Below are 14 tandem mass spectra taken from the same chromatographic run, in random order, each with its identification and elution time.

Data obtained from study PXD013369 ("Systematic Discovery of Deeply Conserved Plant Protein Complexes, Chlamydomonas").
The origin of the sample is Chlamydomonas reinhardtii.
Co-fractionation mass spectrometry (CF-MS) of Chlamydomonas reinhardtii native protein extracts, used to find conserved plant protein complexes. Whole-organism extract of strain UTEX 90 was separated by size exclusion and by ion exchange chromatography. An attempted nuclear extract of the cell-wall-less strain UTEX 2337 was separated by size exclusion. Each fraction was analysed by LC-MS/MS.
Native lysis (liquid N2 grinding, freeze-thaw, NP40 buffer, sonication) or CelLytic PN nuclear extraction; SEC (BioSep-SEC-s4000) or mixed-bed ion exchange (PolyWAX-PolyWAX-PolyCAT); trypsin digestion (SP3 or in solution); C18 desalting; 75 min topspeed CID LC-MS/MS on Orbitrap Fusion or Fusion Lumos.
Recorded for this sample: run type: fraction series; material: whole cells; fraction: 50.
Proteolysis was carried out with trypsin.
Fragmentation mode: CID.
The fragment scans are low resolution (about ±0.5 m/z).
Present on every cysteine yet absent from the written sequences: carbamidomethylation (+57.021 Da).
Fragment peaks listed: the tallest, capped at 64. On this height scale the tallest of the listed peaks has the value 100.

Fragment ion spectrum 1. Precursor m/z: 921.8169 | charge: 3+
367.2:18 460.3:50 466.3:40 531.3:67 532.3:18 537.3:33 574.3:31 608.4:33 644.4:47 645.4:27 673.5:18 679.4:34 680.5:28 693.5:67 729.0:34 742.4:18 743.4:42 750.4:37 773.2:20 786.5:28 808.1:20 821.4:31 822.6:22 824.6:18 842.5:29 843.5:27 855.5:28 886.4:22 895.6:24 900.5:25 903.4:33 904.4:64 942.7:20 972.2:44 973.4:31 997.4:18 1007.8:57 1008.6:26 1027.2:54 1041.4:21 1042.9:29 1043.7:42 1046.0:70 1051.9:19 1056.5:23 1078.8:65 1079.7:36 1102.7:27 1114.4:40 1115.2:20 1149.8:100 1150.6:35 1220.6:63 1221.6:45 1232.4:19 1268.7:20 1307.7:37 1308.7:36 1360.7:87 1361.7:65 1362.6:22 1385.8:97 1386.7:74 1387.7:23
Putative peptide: [Gln->pyro-Glu]-QALAVAAAAAQEAASAPSVEMVVLADVAR
Chance of being right: 99%
Marked peaks:
  367.2 b4
  460.3 y4
  466.3 b5
  531.3 y5
  532.3 y5 isotope
  537.3 b6
  608.4 b7
  644.4 y6
  679.4 b8
  693.5 y13++
  729.0 y14++
  743.4 y7
  750.4 b9
  808.1 y16++
  821.4 b10
  824.6 y8-H2O
  842.5 y8
  972.2 y19++
  1007.8 y20++
  1042.9 y21++
  1078.8 y22++
  1102.7 y10
  1114.4 y23++
  1149.8 y24++
  1220.6 b14
  1221.6 b14 isotope
  1307.7 b15
  1308.7 b15 isotope
  1385.8 y13
  1386.7 y13 isotope
RT: 65.1 min

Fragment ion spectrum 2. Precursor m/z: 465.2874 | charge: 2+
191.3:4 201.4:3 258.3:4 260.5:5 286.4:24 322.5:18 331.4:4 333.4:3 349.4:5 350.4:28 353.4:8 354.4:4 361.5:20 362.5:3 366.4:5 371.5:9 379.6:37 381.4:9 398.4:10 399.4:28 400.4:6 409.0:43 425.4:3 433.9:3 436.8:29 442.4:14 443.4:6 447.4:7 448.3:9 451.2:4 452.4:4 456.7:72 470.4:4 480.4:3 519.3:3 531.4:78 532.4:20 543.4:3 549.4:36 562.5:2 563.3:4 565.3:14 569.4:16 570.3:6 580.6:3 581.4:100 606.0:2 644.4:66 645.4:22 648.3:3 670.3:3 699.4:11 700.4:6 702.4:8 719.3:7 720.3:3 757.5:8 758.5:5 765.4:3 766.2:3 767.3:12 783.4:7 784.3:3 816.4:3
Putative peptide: GDILAVTIK
Chance of being right: 99%
Marked peaks:
  258.3 a3
  286.4 b3
  361.5 y3
  362.5 y3 isotope
  379.6 y7++
  381.4 b4-H2O
  399.4 b4
  400.4 b4 isotope
  436.8 y8++
  442.4 y4-H2O or a5
  456.7 precursor-H2O++
  470.4 b5
  531.4 y5
  532.4 y5 isotope
  569.4 b6
  570.3 b6 isotope
  644.4 y6
  645.4 y6 isotope
  670.3 b7
  757.5 y7
RT: 41.8 min

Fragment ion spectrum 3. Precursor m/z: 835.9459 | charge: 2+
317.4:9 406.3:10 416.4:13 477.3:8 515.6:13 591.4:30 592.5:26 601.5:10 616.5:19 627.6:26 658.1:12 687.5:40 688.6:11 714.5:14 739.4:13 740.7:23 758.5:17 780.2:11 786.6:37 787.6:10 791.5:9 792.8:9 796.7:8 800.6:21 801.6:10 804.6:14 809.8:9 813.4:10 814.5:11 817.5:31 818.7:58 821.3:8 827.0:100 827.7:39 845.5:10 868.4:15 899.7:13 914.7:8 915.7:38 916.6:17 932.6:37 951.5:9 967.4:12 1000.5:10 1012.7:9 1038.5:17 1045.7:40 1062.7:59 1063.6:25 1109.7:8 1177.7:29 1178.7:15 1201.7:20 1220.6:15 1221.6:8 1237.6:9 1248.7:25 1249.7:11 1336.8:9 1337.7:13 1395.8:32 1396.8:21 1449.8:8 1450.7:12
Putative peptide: QFFADFEVATVVIGK
Chance of being right: 99%
Marked peaks:
  317.4 y3
  406.3 b3-NH3
  416.4 y4
  477.3 b4-NH3
  591.4 b5-H2O
  616.5 y6
  687.5 y7
  688.6 y7 isotope
  739.4 b6-NH3
  786.6 y8
  787.6 y8 isotope
  827.0 precursor-H2O++
  868.4 b7-NH3
  915.7 y9
  916.6 y9 isotope
  967.4 b8-NH3
  1038.5 b9-NH3
  1045.7 y10-NH3
  1062.7 y10
  1063.6 y10 isotope
  1177.7 y11
  1178.7 y11 isotope
  1237.6 b11-H2O
  1248.7 y12
  1249.7 y12 isotope
  1336.8 b12-H2O
  1337.7 b12-NH3
  1395.8 y13
  1396.8 y13 isotope
  1449.8 b13-H2O
  1450.7 b13-NH3
RT: 57.2 min

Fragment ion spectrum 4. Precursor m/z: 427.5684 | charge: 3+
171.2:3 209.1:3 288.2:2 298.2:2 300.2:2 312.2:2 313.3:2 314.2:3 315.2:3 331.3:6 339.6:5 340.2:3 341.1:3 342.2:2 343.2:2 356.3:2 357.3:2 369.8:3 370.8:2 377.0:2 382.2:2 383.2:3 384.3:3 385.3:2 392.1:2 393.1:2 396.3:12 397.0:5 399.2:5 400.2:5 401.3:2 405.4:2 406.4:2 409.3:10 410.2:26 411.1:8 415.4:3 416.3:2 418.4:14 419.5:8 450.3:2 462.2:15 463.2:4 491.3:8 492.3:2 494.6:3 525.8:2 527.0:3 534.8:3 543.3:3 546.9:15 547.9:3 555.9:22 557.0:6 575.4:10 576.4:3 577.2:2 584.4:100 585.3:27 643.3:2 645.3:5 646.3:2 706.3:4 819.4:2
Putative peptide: LGEDKYLMALK
Chance of being right: 99%
Marked peaks:
  171.2 b2
  331.3 y3
  369.8 y6++
  410.2 b7++
  462.2 y4
  463.2 y4 isotope
  491.3 y8++
  543.3 b5
  546.9 y9-H2O++
  555.9 y9++
  575.4 y5
  576.4 y5 isotope
  584.4 y10++
  706.3 b6
RT: 39.6 min

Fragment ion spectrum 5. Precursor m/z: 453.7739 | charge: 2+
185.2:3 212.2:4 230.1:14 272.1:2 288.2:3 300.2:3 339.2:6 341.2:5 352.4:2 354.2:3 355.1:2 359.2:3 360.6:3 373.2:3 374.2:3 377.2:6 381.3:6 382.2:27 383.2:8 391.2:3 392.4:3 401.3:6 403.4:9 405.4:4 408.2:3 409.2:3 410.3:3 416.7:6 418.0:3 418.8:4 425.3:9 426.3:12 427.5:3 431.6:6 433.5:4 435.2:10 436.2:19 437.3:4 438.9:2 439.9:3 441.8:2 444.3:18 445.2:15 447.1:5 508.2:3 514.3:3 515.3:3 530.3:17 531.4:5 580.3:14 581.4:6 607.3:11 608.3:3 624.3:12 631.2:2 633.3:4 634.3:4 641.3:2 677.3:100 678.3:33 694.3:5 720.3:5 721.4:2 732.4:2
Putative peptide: TKFELLR
Chance of being right: 99%
Marked peaks:
  212.2 b2-H2O
  230.1 b2
  288.2 y2
  359.2 b3-H2O
  377.2 b3
  401.3 y3
  403.4 y6++
  530.3 y4
  531.4 y4 isotope
  677.3 y5
  678.3 y5 isotope
  732.4 b6
RT: 27.7 min

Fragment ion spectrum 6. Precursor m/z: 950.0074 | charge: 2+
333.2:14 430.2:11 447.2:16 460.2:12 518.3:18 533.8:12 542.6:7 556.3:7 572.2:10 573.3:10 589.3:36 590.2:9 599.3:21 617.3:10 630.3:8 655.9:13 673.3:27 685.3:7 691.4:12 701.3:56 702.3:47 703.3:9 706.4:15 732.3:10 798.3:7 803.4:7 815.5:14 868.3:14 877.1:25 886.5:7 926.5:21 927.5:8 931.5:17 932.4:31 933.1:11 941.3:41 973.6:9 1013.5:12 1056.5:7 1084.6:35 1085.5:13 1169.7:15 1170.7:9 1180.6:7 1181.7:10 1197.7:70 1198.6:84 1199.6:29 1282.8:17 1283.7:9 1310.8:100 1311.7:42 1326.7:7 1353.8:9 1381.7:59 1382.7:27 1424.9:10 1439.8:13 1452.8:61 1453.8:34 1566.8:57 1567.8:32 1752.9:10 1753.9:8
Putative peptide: RSSELGAPQSAIIAANWK
Chance of being right: 99%
Marked peaks:
  333.2 y2
  430.2 y3-NH3
  447.2 y3
  460.2 b4
  518.3 y4
  556.3 b5-NH3
  572.2 y5-NH3
  573.3 b5
  589.3 y5
  590.2 y5 isotope
  599.3 b12++
  630.3 b6
  655.9 b13++
  673.3 a7
  685.3 y6-NH3
  691.4 b14++
  701.3 b7
  798.3 b8
  815.5 y7
  877.1 b17++
  886.5 y8
  926.5 b9
  927.5 b9 isotope
  941.3 precursor-H2O++
  973.6 y9
  1013.5 b10
  1056.5 a11
  1084.6 b11
  1085.5 b11 isotope
  1169.7 a12
  1181.7 y11-NH3
  1197.7 b12
  1198.6 y11
  1199.6 y11 isotope
  1282.8 a13
  1310.8 b13
  1311.7 b13 isotope
  1326.7 y13
  1353.8 a14
  1381.7 b14
  1382.7 b14 isotope
  1439.8 y14
  1452.8 b15
  1453.8 b15 isotope
  1566.8 b16
  1567.8 b16 isotope
  1752.9 b17
  1753.9 b17 isotope
RT: 42.4 min

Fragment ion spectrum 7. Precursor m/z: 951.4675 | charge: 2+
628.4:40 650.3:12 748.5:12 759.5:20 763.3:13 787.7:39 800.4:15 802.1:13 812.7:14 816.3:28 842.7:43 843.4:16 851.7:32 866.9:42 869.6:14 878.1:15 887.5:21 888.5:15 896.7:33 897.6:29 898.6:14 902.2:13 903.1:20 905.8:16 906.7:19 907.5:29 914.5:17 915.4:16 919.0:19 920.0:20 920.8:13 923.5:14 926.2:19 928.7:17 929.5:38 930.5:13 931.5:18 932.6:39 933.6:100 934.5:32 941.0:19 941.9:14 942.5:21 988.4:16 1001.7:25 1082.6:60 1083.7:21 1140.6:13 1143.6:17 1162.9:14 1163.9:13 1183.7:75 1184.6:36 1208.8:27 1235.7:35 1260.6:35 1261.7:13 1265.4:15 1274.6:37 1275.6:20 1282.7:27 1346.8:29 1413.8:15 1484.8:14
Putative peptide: TVQCMVTGEHMPIASIK
Chance of being right: 99%
Marked peaks:
  628.4 y6
  759.5 y7
  787.7 y14++
  851.7 y15++
  896.7 y8
  942.5 precursor-H2O++
  988.4 b9-H2O
  1082.6 y10
  1083.7 y10 isotope
  1143.6 b10
  1183.7 y11
  1184.6 y11 isotope
  1274.6 b11
  1275.6 b11 isotope
  1282.7 y12
  1413.8 y13
  1484.8 b13
RT: 40.2 min

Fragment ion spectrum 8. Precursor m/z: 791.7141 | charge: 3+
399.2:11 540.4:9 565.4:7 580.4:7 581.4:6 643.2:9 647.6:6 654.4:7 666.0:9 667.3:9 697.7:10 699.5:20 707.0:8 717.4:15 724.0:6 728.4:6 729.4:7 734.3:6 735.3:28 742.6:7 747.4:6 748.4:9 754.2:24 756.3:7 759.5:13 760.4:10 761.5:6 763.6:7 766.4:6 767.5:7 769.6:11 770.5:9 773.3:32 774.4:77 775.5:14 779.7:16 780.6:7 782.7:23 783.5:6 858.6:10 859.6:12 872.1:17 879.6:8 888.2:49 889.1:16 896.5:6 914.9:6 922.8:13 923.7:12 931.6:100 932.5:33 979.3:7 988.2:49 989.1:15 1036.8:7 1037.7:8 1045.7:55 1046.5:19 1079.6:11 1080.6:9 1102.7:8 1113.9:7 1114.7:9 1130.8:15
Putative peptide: LGLDLSGCNIHNPNTSDRFDK
Chance of being right: 99%
Marked peaks:
  399.2 b4
  540.4 y9++
  565.4 y4
  666.0 y11++
  697.7 y18+++
  735.3 y19+++
  754.2 y20+++
  767.5 y6
  779.7 y13++
  859.6 y14++
  888.2 y15++
  931.6 y16++
  988.2 y17++
  1045.7 y18++
  1079.6 y9
  1130.8 y20++
RT: 38.9 min

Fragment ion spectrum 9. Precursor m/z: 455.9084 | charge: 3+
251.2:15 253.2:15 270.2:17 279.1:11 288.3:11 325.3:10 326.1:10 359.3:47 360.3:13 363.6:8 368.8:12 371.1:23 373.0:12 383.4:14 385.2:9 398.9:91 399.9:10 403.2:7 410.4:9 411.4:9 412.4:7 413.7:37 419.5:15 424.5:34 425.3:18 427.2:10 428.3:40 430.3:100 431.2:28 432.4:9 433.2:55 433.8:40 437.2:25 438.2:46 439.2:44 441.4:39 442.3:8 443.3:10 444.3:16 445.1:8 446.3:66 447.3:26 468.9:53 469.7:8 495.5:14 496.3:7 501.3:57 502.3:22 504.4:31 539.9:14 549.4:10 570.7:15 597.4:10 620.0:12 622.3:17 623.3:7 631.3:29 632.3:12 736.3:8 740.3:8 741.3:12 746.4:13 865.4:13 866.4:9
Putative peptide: IHELENEAAALR
Chance of being right: 99%
Marked peaks:
  251.2 b2
  270.2 y2-H2O
  288.3 y2
  359.3 y3
  360.3 y3 isotope
  368.8 b6++
  373.0 y7++
  430.3 y4
  431.2 y4 isotope
  433.2 b7++
  437.2 y8++
  468.9 b8++
  501.3 y5
  502.3 y5 isotope
  504.4 b9++
  539.9 b10++
  622.3 b5
  623.3 b5 isotope
  736.3 b6
  865.4 b7
  866.4 b7 isotope
RT: 29.1 min

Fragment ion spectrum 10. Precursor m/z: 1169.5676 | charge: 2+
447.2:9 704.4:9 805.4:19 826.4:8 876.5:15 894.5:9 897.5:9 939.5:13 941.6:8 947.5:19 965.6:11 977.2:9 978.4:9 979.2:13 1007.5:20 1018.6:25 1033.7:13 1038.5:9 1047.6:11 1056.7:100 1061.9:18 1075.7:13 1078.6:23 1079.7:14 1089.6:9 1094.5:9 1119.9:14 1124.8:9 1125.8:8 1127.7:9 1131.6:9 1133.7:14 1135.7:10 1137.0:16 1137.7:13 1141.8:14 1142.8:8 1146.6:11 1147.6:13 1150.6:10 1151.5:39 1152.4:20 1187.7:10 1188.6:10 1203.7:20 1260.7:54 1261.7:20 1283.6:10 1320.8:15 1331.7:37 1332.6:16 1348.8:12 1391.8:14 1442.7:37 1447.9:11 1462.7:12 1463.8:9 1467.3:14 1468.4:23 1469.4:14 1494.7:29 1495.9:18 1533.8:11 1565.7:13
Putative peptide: LLPAFCAAYAGGGAAAATAADGGSAR
Chance of being right: 99%
Marked peaks:
  447.2 y5
  704.4 y8
  805.4 y9
  876.5 y10
  947.5 y11
  1007.5 b9
  1018.6 y12
  1056.7 y24++
  1078.6 b10
  1079.7 b10 isotope
  1089.6 y13
  1135.7 b11
  1146.6 y14
  1203.7 y15
  1260.7 y16
  1261.7 y16 isotope
  1320.8 b14
  1331.7 y17
  1332.6 y17 isotope
  1391.8 b15
  1462.7 b16
  1463.8 b16 isotope
  1494.7 y18
  1495.9 y18 isotope
  1533.8 b17
  1565.7 y19
RT: 49.9 min

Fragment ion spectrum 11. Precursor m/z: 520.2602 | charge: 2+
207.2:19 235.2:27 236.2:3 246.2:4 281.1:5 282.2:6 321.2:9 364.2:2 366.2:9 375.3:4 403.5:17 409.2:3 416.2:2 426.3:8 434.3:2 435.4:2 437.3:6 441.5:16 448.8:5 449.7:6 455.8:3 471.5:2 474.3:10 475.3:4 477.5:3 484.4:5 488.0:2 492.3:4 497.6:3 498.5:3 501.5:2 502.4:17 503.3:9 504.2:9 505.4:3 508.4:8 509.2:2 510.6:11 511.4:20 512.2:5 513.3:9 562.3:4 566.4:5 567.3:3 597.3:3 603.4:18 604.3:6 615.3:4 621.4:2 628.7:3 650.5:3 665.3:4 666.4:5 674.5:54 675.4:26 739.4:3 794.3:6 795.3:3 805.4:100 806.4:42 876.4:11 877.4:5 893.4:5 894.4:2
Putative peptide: YAMAEVEVK
Chance of being right: 99%
Marked peaks:
  207.2 a2
  235.2 b2
  246.2 y2
  366.2 b3
  375.3 y3
  403.5 y7++
  409.2 a4
  437.3 b4
  474.3 y4
  475.3 y4 isotope
  511.4 precursor-H2O++
  566.4 b5
  603.4 y5
  604.3 y5 isotope
  665.3 b6
  674.5 y6
  675.4 y6 isotope
  794.3 b7
  795.3 b7 isotope
  805.4 y7
  806.4 y7 isotope
  876.4 y8
  877.4 y8 isotope
  893.4 b8
  894.4 b8 isotope
RT: 31.0 min

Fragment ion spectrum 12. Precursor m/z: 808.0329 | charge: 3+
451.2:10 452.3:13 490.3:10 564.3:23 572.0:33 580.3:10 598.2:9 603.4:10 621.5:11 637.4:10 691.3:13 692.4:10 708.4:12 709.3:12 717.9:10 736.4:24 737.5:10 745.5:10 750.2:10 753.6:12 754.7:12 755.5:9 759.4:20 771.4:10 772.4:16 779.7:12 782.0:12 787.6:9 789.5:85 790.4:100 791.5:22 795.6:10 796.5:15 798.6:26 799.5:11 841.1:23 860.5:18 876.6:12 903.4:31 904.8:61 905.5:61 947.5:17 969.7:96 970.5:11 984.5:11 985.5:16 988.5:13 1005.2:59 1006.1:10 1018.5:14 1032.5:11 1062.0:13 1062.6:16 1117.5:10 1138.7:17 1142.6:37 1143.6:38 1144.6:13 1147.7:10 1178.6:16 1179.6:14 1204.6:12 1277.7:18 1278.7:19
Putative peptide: GAGNNAEGATAYVTLEPCNHYGR
Chance of being right: 99%
Marked peaks:
  789.5 y22+++
  790.4 y13++
  841.1 y14++
  876.6 y15++
  903.4 y7
  904.8 y16++
  969.7 y17++
  1005.2 y18++
  1032.5 y8
  1062.0 y19++
  1147.7 y21++
  1277.7 b14
RT: 38.2 min

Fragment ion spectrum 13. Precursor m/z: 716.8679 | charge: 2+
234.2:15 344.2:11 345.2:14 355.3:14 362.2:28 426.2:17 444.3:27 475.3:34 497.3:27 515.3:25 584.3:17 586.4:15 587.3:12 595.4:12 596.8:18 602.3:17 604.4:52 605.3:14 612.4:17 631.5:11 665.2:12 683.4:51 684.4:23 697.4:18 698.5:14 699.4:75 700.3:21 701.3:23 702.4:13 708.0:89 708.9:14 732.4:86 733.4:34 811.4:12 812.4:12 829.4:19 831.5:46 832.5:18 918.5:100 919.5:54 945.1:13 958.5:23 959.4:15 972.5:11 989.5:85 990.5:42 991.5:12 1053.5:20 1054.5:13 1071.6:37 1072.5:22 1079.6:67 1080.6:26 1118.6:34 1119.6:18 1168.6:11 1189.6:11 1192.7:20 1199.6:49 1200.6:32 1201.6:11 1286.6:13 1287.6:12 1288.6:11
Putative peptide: ATAAEASVQELQSK
Chance of being right: 99%
Marked peaks:
  234.2 y2
  344.2 y3-H2O
  345.2 y3-NH3
  362.2 y3
  426.2 b5-H2O
  444.3 b5
  475.3 y4
  497.3 b6-H2O
  515.3 b6
  584.3 b7-H2O
  586.4 y5-H2O or y11-H2O++
  595.4 y11++
  602.3 b7
  604.4 y5
  605.3 y5 isotope
  683.4 b8-H2O
  684.4 b8-H2O isotope
  701.3 b8
  702.4 b8 isotope
  708.0 precursor-H2O++
  732.4 y6
  733.4 y6 isotope
  811.4 b9-H2O
  812.4 b9-NH3
  829.4 b9
  831.5 y7
  832.5 y7 isotope
  918.5 y8
  919.5 y8 isotope
  958.5 b10
  959.4 b10 isotope
  989.5 y9
  990.5 y9 isotope
  1053.5 b11-H2O
  1071.6 b11
  1072.5 b11 isotope
  1118.6 y10
  1119.6 y10 isotope
  1189.6 y11
  1199.6 b12
  1200.6 b12 isotope
  1286.6 b13
  1287.6 b13 isotope
RT: 28.9 min

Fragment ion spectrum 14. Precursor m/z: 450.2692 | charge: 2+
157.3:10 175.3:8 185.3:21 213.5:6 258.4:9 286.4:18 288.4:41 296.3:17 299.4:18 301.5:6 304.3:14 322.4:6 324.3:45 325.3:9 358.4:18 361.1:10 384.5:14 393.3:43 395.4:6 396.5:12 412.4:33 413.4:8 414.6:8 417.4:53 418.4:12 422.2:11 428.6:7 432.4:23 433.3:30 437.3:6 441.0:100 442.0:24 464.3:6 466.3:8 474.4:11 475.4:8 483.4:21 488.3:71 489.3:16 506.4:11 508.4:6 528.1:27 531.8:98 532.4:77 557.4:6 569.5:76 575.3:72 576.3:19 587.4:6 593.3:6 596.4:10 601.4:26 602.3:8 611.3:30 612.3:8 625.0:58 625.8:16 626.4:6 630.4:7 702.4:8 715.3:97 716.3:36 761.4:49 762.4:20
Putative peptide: ALNLALER
Chance of being right: 99%
Marked peaks:
  157.3 a2
  175.3 y1
  185.3 b2
  299.4 b3
  301.5 y5++
  304.3 y2
  358.4 y6++
  395.4 b4-NH3
  412.4 b4
  413.4 b4 isotope
  417.4 y3
  418.4 y3 isotope
  441.0 precursor-H2O++
  466.3 b5-NH3
  483.4 b5
  488.3 y4
  489.3 y4 isotope
  596.4 b6
  601.4 y5
  602.3 y5 isotope
  715.3 y6
  716.3 y6 isotope
RT: 35.0 min